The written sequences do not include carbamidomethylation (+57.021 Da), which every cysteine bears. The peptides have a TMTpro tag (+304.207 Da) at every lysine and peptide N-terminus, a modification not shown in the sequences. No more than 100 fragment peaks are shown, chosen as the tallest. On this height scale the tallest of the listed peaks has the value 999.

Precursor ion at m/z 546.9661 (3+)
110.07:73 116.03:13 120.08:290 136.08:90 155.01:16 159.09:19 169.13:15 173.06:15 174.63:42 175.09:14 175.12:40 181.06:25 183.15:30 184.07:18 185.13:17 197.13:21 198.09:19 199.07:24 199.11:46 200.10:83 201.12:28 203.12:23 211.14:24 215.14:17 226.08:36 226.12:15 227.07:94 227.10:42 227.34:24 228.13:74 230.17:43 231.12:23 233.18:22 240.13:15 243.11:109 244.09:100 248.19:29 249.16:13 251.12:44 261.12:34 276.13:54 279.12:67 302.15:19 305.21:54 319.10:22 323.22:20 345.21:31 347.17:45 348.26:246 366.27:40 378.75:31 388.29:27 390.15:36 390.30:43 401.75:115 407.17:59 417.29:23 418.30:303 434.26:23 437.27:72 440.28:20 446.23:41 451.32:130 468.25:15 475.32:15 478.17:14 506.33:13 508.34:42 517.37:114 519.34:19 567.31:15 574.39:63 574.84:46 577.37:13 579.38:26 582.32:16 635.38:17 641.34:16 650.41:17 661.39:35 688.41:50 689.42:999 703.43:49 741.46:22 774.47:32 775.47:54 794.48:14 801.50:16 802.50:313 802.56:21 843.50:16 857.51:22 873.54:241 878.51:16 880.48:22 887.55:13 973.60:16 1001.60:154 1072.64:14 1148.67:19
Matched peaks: y2 (261.12), b1 (418.30), b2 (517.37), b3 (574.39), b4 (689.42), b5 (802.50), b6 (873.54), b7 (1001.60), b8 (1148.67), y1-NH3 (116.03), y2-H2O (243.11), y2-NH3 (244.09), a1 (390.30), a7 (973.60), internal-GD (173.06), internal-LA (185.13), internal-AQ (200.10), internal-MV-CO (203.12), internal-VQ (228.13), internal-MV (231.12), internal-FM-CO (251.12), internal-QF (276.13), internal-FM (279.12), internal-AQF (347.17), internal-QFM (407.17), Imm-F (120.08), intact tag (305.21)
Sequences that fit:
1) IVGDLAQFMVQN: very strong, 99%
PTMs: only the fixed ones
Calculated mass: 1637.8772 Da
Intensity explained: 58%
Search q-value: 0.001
Protein: Pyruvate carboxylase, mitochondrial (Pc, P52873)
Position in protein: 913-924
Species: Rattus norvegicus
Observed mass: 1637.876 Da

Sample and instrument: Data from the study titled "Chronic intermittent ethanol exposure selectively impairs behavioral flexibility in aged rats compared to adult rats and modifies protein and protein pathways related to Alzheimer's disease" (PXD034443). Species sampled: Rattus norvegicus. Sample details: material: hippocampus; time: young adult (8 weeks old at start); tmt mix: ethanol gavage and water gavage rats; fraction: 12. The peptides result from digestion with trypsin. Mass spectrometer: Q Exactive HF.